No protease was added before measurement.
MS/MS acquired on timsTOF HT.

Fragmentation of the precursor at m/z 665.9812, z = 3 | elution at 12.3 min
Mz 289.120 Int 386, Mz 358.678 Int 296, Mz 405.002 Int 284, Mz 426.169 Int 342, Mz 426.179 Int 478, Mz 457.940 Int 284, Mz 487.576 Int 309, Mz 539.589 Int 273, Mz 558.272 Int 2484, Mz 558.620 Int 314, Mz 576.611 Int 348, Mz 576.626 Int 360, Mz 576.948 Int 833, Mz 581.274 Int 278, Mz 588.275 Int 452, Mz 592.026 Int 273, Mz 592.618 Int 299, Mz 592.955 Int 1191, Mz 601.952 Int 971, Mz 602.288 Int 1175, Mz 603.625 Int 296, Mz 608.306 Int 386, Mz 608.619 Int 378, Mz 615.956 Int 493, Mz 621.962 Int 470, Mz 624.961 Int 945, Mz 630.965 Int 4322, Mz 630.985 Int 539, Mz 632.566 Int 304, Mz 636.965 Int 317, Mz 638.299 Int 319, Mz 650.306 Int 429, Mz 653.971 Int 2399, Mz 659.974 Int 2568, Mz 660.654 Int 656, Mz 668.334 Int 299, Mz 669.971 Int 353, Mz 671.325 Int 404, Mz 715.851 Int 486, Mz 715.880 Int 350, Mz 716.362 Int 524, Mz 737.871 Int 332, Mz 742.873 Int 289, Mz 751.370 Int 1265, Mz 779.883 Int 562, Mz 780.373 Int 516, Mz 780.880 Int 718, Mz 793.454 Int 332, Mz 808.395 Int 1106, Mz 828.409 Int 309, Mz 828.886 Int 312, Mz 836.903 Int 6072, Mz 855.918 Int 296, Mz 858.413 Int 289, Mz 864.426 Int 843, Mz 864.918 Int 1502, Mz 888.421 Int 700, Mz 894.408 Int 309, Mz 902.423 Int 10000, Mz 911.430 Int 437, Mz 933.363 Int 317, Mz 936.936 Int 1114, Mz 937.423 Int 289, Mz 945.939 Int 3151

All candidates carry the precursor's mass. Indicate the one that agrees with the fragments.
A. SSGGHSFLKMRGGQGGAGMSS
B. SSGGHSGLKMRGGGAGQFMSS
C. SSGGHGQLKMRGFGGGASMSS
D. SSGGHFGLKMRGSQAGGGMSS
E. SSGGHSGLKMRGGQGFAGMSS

Option: D; peptide: SSGGHFGLKMRGSQAGGGMSS. Totals of matched b and y ions: 7 for A, 5 for B, 5 for C, 10 for D and 6 for E.

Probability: 0.99
Ion assignments:
y19(2+): 911.430
y20(3+): 636.965
b5: 426.169
b12(2+): 608.306
b14(2+): 715.851
b15(2+): 751.370
b16(2+): 779.883
b17(2+): 808.395
b18(2+): 836.903
b19(2+): 902.423
b20(2+): 945.939
b20-H2O(2+): 936.936
b20-NH3(2+): 937.423
prec-H2O(3+): 659.974